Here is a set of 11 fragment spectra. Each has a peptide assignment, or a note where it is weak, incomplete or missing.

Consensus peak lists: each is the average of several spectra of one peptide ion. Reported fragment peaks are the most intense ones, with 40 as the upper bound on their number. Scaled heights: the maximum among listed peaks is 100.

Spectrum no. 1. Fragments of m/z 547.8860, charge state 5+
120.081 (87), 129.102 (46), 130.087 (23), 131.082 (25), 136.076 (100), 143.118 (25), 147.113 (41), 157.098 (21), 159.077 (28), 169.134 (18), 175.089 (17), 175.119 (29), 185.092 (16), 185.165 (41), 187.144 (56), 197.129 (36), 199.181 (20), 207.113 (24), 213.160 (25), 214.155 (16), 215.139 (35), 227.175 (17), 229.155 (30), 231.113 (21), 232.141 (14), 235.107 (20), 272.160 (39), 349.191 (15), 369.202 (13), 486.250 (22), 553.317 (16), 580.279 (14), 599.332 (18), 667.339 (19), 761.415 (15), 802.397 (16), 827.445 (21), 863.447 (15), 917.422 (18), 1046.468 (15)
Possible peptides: {"FSIMKKVSGN[+0.9840]SPVIFDVTHALQC[+57.0215]R": "60%"}
Peak labels: immonium F (120.08), y1 (175.12), a2 (207.11), b2 (235.11), y23+++ (863.45)

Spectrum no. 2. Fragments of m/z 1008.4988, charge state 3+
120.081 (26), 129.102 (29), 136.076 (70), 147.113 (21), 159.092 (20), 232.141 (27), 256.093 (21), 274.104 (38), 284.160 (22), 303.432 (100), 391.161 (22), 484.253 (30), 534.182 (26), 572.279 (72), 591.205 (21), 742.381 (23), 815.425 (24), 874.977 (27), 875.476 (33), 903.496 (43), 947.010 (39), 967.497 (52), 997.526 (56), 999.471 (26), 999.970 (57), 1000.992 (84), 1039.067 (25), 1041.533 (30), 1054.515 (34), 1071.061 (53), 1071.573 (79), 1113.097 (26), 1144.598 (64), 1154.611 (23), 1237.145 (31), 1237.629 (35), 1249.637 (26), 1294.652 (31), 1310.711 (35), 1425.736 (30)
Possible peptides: {"GDTYNGQFFTSGPLIDGVLGM[+15.9949]KAYGSLAK": "90%"}
Modified residues: oxidation on M21
Elemental formula: C136H207N33O43S
Protein's organism: Escherichia coli
Peak labels: y21++ M+1 (1071.57), immonium Y (136.08), y22++ (1144.60), y20++ (997.53), y21++ (1071.06), y9-NH3 (967.50), y18++ (903.50), y19++ (947.01), b3 (274.10), y24++ M+1 (1237.63), y13 (1310.71), y17++ M+1 (875.48), y24++ (1237.15), y10 (1041.53), y9-NH3++ (484.25), y14 (1425.74), y1-H2O (129.10), y17++ (874.98), b5-NH3 (534.18), immonium F (120.08), y21-CH4SO++ (1039.07), y11 (1154.61), y1 (147.11), b6-NH3 (591.21), b3-H2O (256.09)

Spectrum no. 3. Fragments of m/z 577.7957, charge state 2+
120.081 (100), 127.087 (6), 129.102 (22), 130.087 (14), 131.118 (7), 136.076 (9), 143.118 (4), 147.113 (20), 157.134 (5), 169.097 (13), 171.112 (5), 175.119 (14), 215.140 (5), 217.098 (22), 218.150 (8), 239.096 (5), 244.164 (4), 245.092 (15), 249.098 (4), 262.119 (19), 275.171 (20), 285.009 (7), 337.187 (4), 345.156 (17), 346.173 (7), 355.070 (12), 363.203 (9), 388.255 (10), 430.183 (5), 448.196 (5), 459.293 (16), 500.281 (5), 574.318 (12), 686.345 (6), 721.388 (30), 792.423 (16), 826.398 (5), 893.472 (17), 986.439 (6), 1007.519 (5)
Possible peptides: {"FNTAFDALGAK": "99%"}
Modified residues: none
Elemental formula: C53H79N13O16
Protein's organism: Escherichia coli
Peak labels: immonium F (120.08), y7 (721.39), y1-H2O (129.10), y3 (275.17), y1 (147.11), b2 (262.12), y9 (893.47), b3-H2O (345.16), y8 (792.42), y5 (459.29), b2-NH3 (245.09), y1-NH3 (130.09), y6 (574.32), y4 (388.26), y2 (218.15), y10 (1007.52), internal LG (171.11), internal LG-CO (143.12)

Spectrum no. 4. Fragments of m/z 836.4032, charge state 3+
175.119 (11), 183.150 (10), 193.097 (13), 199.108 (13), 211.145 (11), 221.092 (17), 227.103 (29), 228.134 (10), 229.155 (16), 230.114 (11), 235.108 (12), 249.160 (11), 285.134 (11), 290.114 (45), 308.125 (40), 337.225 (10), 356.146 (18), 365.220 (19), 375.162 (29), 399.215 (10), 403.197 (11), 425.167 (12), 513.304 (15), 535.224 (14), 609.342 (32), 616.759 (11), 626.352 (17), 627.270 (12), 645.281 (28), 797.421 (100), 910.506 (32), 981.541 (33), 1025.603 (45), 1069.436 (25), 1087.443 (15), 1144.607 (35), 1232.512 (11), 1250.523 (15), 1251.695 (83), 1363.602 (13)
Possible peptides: {"FHQTMPEESYLYALPYNLYK": "90%"}
Modified residues: none
Elemental formula: C119H167N25O33S
Protein's organism: Escherichia coli
Peak labels: y6 (797.42), y9 (1144.61), y8 (981.54), y7 (910.51), internal PE (227.10), internal PYN (375.16), b5 (645.28), b9-H2O (1069.44), internal PEE (356.15), b10 (1250.52), b9-H2O++ (535.22), b11 (1363.60), internal PE-CO (199.11), b5-H2O (627.27), internal YA (235.11), internal LP (211.15), internal QT (230.11), b2 (285.13), b10-H2O++ (616.76), b10-H2O (1232.51), internal NL (228.13), y6++ (399.22), internal LP-CO (183.15)

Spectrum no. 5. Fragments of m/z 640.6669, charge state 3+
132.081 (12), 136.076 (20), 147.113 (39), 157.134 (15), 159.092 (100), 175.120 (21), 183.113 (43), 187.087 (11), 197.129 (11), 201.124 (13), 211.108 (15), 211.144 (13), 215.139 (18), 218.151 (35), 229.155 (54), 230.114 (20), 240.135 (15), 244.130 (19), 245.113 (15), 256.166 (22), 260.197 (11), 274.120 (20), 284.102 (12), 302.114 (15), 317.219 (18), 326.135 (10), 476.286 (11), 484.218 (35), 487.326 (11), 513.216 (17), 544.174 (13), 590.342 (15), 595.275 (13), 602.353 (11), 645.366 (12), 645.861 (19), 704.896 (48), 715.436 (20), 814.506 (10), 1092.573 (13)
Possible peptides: {"E[-18.0106]VDWTQLDHVIDAVVAK": "99%"}
Modified residues: cyclisation to pyroglutamate on E1
Elemental formula: C87H134N22O27
Protein's organism: Escherichia coli
Peak labels: immonium W (159.09), y13++ (704.90), a2 (183.11), y1 (147.11), y2 (218.15), internal TQ (230.11), y7 (715.44), internal DW-CO (274.12), y12-NH3++ (645.86), y3 (317.22), b2 (211.11), y11++ (590.34), internal DW (302.11), y2-NH3 (201.12), y12-H2O++ (645.37), y6 (602.35), y5 (487.33), y9++ (476.29), y8 (814.51), b3 (326.14)

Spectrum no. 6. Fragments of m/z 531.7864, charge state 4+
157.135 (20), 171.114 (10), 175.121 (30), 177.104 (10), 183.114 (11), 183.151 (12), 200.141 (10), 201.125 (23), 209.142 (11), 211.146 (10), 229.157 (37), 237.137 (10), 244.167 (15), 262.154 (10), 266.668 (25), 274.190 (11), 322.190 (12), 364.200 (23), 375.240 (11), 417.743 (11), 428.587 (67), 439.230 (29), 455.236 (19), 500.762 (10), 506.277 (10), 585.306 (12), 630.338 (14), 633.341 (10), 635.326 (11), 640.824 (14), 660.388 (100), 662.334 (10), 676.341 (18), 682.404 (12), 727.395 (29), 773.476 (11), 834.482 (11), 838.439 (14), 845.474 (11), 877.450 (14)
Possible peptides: {"GFKKENYPTSQAIGAPLFR": "90%"}
Modified residues: none
Elemental formula: C98H150N26O27
Protein's organism: Escherichia coli
Peak labels: y6 (660.39), y1 (175.12), y4++ (266.67), b12++ (676.34), b11++ (640.82), y2 (322.19), y7 (773.48), a2 (177.10)

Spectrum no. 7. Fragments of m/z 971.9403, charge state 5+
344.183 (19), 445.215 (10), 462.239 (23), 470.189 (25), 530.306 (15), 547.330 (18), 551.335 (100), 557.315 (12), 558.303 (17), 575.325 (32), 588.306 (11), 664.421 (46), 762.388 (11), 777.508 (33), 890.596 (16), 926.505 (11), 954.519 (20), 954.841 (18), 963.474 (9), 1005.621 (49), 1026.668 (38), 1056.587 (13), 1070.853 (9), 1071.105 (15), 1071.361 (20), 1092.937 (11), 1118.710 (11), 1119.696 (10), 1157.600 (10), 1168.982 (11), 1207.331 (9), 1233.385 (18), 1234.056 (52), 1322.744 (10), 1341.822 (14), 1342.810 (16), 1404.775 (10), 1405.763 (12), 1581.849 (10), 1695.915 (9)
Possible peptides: {"FSLNLPDEQ[+0.9840]IPLVIDKLHITLDGIMKPVTSGFGFIDLIIPGLHK": "80%", "FSLN[+0.9840]LPDEQIPLVIDKLHITLDGIMKPVTSGFGFIDLIIPGLHK": "10%"}
The peaks do not settle the modification site.
Peak labels, taking the likeliest candidate: y5 (551.34), y9 (1005.62), y6 (664.42), y7 (777.51), b5 (575.33), b4 (462.24), a5 (547.33), y34+++ (1233.39), b5-NH3 (558.30), y8 (890.60), b5-H2O (557.32), y10 (1118.71), y10 M+1 (1119.70), b4-NH3 (445.22), b15 (1695.92)

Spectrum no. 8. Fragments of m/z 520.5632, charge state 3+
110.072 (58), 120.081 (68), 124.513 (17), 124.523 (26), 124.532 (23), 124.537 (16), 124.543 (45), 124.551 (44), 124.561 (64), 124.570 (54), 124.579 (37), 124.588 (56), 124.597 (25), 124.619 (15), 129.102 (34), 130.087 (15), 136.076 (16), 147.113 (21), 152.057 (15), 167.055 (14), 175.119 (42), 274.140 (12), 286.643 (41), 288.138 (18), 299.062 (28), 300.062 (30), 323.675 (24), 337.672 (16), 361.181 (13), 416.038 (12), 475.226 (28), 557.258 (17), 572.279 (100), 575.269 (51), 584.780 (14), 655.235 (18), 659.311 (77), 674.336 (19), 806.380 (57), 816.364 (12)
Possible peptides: {"GGS[+79.9663]HVHVFSPNGER": "65%", "GGSHVHVFS[+79.9663]PNGER": "30%"}
The peaks do not settle the modification site.
Protein's organism: Escherichia coli
Peak labels, taking the likeliest candidate: y5 (572.28), y6 (659.31), immonium F (120.08), immonium H (110.07), y7 (806.38), y1 (175.12), y5++ (286.64), y4 (475.23), y12-H3PO4++ (674.34), b6 (655.24), b6-H3PO4 (557.26), y3 (361.18)

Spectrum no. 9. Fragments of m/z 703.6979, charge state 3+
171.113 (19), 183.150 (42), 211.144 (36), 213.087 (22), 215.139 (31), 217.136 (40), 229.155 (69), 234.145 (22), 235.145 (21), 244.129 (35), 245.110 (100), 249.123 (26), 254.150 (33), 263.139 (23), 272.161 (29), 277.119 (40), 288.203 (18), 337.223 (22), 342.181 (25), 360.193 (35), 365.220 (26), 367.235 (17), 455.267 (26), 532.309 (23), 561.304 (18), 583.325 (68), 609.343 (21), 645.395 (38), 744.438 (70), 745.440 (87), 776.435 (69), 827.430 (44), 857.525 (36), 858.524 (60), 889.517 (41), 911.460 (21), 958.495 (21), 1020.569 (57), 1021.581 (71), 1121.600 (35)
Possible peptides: {"FELAAESPLMMIMLNALSK": "90%"}
Modified residues: none
Elemental formula: C94H157N21O27S3
Protein's organism: Escherichia coli
Peak labels: y9 M+1 (1021.58), y7 (776.44), y9 (1020.57), y8 (889.52), b2 (277.12), y6 (645.40), internal ALS-H2O (254.15), internal ALS (272.16), a2 (249.12), internal PLM (342.18), y5 (532.31), y2 (234.15), b9 (958.50)

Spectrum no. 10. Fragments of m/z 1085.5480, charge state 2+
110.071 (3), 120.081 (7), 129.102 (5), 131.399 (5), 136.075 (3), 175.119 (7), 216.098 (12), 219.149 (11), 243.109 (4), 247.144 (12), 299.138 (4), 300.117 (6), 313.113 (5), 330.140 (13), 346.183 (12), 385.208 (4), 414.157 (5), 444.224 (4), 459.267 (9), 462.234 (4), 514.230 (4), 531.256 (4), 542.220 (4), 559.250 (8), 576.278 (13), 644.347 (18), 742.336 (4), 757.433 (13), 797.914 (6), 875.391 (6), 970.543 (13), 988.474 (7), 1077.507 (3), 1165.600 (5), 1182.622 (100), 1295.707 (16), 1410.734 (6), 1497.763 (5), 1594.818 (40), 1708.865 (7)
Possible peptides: {"FVSQNPSDIPDNVLGQLGNR": "99%"}
Modified residues: none
Elemental formula: C93H148N28O32
Protein's organism: Escherichia coli
Peak labels: y11 (1182.62), y15 (1594.82), y6 (644.35), y12 (1295.71), internal SQN (330.14), y7 (757.43), y9 (970.54), b5 (576.28), b2 (247.14), internal SQ (216.10), y3 (346.18), a2 (219.15), y4 (459.27), b5-NH3 (559.25), b9 (988.47), y1 (175.12), immonium F (120.08), y16 (1708.87), y15++ (797.91), y13 (1410.73), b8 (875.39), internal PSD (300.12), y14 (1497.76), internal NPSD (414.16), y11-NH3 (1165.60), internal NPS (299.14), b4-H2O (444.22), b4 (462.23), internal QN (243.11)

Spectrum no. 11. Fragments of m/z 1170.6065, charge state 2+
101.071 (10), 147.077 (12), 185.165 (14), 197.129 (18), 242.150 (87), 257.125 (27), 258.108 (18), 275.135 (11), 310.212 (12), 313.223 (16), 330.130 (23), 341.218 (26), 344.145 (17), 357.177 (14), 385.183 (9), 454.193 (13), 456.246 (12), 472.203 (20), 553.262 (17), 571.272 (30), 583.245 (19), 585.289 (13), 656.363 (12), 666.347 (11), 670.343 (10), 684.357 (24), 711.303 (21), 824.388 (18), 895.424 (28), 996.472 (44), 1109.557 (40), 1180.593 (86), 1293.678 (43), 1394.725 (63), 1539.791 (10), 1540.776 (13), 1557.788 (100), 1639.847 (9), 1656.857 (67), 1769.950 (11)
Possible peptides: {"GALVDDIVYTIALTAIQSAQQQ + a sodium ion in place of a proton (+21.982 Da) (site open)": "99%"}
Protein's organism: Escherichia coli
Peak labels: y14 (1557.79), b3 (242.15), y11 (1180.59), y15 (1656.86), y13 (1394.73), y9 (996.47), y12 (1293.68), y10 (1109.56), b6 (571.27), y8 (895.42), internal QQ (257.13), b4 (341.22), b7 (684.36), internal VDD (330.13), y6 (711.30), y5 (583.25), y7 (824.39), b6-H2O (553.26), internal DDI (344.15), a4 (313.22), y14-NH3 (1540.78), a7 (656.36), b5 (456.25), y16 (1769.95), b7-H2O (666.35), a2 (101.07), y14-H2O (1539.79)

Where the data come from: Biological source: Escherichia coli. Tandem mass spectra were obtained by HCD.